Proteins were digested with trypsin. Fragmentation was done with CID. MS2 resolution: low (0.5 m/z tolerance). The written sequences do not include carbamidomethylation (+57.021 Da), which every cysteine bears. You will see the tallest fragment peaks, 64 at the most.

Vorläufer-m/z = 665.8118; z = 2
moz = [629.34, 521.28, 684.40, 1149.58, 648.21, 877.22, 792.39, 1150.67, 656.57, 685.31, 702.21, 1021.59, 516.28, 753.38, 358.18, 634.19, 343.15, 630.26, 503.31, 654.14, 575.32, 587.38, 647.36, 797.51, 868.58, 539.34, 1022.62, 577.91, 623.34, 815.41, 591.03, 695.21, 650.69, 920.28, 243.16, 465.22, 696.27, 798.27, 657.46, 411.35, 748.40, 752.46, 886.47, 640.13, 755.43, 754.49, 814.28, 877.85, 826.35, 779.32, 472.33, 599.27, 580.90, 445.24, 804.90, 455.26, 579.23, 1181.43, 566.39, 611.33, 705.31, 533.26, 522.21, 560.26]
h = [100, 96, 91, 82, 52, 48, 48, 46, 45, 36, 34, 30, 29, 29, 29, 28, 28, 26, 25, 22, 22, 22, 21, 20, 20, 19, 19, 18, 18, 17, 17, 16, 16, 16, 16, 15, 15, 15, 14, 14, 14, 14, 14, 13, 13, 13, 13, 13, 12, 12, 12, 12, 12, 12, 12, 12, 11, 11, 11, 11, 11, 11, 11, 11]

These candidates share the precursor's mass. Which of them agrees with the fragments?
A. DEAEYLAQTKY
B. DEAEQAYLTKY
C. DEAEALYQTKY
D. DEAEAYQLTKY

DEAEALYQTKY, listed as C. The number of matched b and y ions is 9 for A, 7 for B, 13 for C and 9 for D.

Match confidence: near certain, 99%
Peak identities: y3 (411.35), y4 (539.34), y5 (702.21), y6 (815.41), y7 (886.47), b4 (445.24), b5 (516.28), b6 (629.34), b7 (792.39), b9 (1021.59), b10 (1149.58), y4-H2O (521.28), y6-H2O (797.51), b6-H2O (611.33), precursor-H2O++ (656.57), y4-H2O 13C (522.21), b6 13C (630.26), b9 13C (1022.62), b10 13C (1150.67)